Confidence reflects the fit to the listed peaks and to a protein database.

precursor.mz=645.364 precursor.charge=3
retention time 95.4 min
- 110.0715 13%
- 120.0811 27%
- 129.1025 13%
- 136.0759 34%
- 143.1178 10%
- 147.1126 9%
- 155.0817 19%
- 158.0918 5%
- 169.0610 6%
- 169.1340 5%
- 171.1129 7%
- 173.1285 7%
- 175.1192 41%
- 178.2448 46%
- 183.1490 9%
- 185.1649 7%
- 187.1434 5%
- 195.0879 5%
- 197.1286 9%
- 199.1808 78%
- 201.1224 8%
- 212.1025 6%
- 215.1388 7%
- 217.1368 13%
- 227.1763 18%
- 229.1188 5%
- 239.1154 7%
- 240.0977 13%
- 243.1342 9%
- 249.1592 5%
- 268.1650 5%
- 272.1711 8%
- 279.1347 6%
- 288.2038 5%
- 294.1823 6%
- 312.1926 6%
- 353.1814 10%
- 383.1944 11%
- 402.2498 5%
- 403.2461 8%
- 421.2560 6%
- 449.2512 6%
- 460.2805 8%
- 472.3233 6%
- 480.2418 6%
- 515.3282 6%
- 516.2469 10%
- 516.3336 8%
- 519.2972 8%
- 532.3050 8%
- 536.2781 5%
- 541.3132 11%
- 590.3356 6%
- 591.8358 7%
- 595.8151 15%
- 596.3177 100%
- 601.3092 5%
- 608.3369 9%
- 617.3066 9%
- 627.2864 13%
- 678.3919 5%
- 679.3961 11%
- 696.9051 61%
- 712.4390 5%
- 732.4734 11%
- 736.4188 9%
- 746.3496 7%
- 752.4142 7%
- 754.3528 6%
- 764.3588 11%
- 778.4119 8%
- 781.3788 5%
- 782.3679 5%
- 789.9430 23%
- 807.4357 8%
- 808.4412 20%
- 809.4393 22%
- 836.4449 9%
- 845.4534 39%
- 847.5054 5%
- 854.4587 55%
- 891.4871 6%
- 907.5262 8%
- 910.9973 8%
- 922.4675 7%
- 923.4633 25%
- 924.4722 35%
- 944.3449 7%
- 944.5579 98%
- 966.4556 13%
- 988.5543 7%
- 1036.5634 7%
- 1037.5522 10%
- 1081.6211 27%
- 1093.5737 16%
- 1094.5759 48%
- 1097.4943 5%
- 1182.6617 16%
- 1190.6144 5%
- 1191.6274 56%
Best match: LIEGEPLTHPDFLAIIR
Posterior probability: 0.99
Other contenders: n/a
Calculated monoisotopic mass: 1933.0673 Da; Share of listed intensity explained: 39%; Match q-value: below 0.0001; Measured neutral mass: 1933.070 Da; Order taken from the database: G4-E5, P6-L7, F12-L13, A14-I15
Peaks accounted for: 944.5579 -> y8, 199.1808 -> a2, 696.9051 -> y12^2+, 854.4587 -> y15^2+, 175.1192 -> y1, 845.4534 -> y15-18^2+, 120.0811 -> imm. F, 1081.6211 -> y9, 789.9430 -> y14^2+, 227.1763 -> b2, 1182.6617 -> y10, 110.0715 -> imm. H, 732.4734 -> y6, 541.3132 -> y9^2+, 910.9973 -> y16^2+, 532.3050 -> y9-18^2+, 752.4142 -> b7, 591.8358 -> y10^2+, 312.1926 -> int PLT, 449.2512 -> int PLTH, 472.3233 -> y4, 294.1823 -> int PLT-18, 158.0918 -> y1-17, 288.2038 -> y2, 847.5054 -> y7

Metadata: Organism(s): Moorella thermoacetica ATCC 39073. The sample: strain: ATCC 39073. The peptides come from proteins digested with trypsin. Instrument: Orbitrap Fusion Lumos; fragmentation: HCD.